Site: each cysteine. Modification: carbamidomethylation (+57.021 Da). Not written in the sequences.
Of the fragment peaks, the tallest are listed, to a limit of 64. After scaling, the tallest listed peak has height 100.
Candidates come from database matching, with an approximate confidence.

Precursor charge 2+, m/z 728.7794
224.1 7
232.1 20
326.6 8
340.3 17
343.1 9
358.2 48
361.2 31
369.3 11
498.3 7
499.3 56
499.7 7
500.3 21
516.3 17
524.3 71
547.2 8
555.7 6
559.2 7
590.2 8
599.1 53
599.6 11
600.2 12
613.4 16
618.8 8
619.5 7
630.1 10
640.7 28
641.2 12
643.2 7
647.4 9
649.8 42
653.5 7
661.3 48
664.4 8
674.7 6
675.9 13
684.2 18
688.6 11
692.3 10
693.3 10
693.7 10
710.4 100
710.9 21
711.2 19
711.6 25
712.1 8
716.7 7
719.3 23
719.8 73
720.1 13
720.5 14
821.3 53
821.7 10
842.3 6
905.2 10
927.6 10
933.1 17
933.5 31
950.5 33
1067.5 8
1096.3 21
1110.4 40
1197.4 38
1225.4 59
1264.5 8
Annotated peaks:
m/z 361.2: y3+
m/z 524.3: y4+
m/z 661.3: y5+
m/z 821.3: y6+
m/z 950.5: y7+
m/z 1110.4: y8+
m/z 555.7: y8++
m/z 1197.4: y9+
m/z 599.1: y9++
m/z 649.8: y10++
m/z 693.3: y11++
m/z 1096.3: b9+
m/z 1225.4: b10+
m/z 613.4: b10++
m/z 343.1: y3-H2O+
m/z 643.2: y5-H2O+
m/z 590.2: y9-H2O++
m/z 640.7: y10-H2O++
m/z 684.2: y11-H2O++
m/z 1264.5: b11-H2O+
m/z 232.1: y2+ or a3+
m/z 719.8: prec-H2O++
Hits:
1. ASTSCECHYEGR 0.99
Theoretical neutral mass: 1455.5507 Da
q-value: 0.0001
Protein: peptidylprolyl isomerase (AB1Y20_022100, A0AB34JHT7)
Location: 61-72
Species: Prymnesium parvum
Residues the ladder does not order: G11-R12

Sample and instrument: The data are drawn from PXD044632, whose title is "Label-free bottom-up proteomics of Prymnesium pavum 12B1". The sample was sourced from Prymnesium parvum. Sample details: strain: 12B1; material: lyophilized cell pellet; extract: tryptic peptides (urea/SDS lysate). Peptides were generated by digestion with trypsin. Acquisition details: instrument Orbitrap Fusion, fragmentation CID. Low-resolution MS/MS; allow 0.5 m/z on fragment masses.